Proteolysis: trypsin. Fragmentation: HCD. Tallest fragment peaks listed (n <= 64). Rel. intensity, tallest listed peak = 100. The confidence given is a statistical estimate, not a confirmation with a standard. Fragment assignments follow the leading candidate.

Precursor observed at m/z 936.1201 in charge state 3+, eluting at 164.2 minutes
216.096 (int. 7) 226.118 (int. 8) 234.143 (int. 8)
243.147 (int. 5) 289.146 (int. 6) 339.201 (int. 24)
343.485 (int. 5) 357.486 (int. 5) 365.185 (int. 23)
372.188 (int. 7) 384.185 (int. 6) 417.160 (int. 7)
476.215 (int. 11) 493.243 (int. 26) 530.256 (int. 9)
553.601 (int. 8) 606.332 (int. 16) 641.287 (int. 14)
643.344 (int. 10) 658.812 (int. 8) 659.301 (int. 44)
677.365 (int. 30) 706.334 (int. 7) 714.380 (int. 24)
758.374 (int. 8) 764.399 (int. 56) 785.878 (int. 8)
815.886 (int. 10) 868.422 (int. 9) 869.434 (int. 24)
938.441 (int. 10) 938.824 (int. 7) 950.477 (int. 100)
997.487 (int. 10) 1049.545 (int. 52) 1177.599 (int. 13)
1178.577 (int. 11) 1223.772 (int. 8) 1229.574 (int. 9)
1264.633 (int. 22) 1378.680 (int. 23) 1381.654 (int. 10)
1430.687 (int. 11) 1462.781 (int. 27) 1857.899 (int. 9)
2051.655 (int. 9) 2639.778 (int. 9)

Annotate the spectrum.
950.477 y8, 764.399 y7, 1049.545 y9, 659.301 b6, 677.365 y6, 493.243 y4, 339.201 internal-PLQ, 869.434 b8, 1378.680 y12, 365.185 y3, 1264.633 y11, 606.332 y5, 641.287 b6-H2O, 1177.599 y10, 476.215 y4-NH3, 997.487 b9, 226.118 b2-NH3, 234.143 y2, 706.334 b13-NH3++, 417.160 internal-EGET, 216.096 internal-SQ, 372.188 b3, 243.147 b2

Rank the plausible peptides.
{"NKEGETPLQC(cam)ASLNSQVWSALQMSK": "99%"}